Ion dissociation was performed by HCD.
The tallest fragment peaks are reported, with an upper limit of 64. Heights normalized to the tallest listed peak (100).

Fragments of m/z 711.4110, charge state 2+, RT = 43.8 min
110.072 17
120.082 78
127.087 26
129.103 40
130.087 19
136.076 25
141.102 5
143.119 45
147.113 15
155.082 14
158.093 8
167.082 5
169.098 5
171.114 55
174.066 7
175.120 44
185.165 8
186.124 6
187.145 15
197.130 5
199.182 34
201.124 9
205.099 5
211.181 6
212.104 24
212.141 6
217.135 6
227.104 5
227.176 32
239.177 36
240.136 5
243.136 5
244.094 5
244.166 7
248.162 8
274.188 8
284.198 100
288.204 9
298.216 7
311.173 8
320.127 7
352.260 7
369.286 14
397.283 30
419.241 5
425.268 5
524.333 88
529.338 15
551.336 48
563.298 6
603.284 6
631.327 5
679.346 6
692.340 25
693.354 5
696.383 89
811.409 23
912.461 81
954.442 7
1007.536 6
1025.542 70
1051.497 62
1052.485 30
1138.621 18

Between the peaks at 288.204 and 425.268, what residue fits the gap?
That is a gap of 137.064, so it matches histidine (H) (residue mass 137.059).

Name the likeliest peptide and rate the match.
- AVLLLTDGDVHIR [confident]

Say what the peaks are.
110.07 imm H | 143.12 a2 | 158.09 y1-NH3 | 171.11 b2 | 175.12 y1 | 199.18 int LL-CO | 227.18 int LL | 284.20 b3 | 288.20 y2 | 369.29 a4 | 397.28 b4 | 425.27 y3 | 524.33 y4 | 696.38 y6 | 811.41 y7 | 912.46 y8 | 1007.54 y9-H2O | 1025.54 y9 | 1138.62 y10

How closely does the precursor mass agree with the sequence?
m/z (calc) = 711.4092; error = +2.6 ppm.

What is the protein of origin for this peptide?
ATP-dependent RNA helicase DHX30 (DHX30, Q7L2E3), residues 1098 to 1110.

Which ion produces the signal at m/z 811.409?
m/z 811.409 is labelled y7, which refers to the last 7 residues (DGDVHIR), charge 1+.